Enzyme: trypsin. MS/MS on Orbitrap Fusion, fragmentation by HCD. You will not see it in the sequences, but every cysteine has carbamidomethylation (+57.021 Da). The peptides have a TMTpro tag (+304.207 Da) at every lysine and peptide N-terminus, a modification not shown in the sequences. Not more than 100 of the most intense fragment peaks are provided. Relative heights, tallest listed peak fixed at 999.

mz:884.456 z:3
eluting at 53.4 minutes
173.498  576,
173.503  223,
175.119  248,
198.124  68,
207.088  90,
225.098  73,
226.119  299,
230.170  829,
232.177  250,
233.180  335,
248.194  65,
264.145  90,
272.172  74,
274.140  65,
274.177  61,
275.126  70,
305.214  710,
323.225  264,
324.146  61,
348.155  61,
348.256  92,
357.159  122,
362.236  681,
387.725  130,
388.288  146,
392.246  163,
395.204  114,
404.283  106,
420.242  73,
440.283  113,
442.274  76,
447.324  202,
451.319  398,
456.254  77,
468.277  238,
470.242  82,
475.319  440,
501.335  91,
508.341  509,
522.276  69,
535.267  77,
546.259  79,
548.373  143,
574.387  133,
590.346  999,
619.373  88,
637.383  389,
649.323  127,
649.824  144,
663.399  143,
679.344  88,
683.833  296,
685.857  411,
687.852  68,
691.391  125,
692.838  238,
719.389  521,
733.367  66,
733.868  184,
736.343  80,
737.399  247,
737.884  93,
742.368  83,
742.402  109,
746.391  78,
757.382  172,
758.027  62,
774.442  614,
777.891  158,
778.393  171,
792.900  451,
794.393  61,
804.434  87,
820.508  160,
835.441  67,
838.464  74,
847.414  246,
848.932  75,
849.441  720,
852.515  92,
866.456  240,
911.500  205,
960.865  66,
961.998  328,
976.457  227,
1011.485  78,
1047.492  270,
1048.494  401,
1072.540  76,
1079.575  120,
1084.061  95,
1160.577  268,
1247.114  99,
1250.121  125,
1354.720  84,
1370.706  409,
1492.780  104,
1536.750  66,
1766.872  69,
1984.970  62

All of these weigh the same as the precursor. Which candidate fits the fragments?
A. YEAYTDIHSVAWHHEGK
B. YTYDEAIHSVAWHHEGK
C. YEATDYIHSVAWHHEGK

B
Matching b and y ions: 16 for A, 18 for B and 16 for C.

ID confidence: firm
Peak annotations: tag ion (305.214), y4(2+) (387.725), int HSVA (395.204), a1 (440.283), y1 (451.319), y5(2+) (456.254), b1 (468.277), y2 (508.341), y3-18 (619.373), y3 (637.383), b8(2+) (649.323), b8(2+) 13C (649.824), b9-18(2+) (683.833), b9(2+) (692.838), b10-18(2+) (733.367), y10-17(2+) (737.884), b10(2+) (742.368), y10(2+) (746.391), y4 (774.442), b11(2+) (777.891), b11(2+) 13C (778.393), b4 (847.414), y5 (911.500), b5 (976.457), b6 (1047.492), y6-18 (1079.575), b7 (1160.577), y9 (1354.720), b11-18 (1536.750)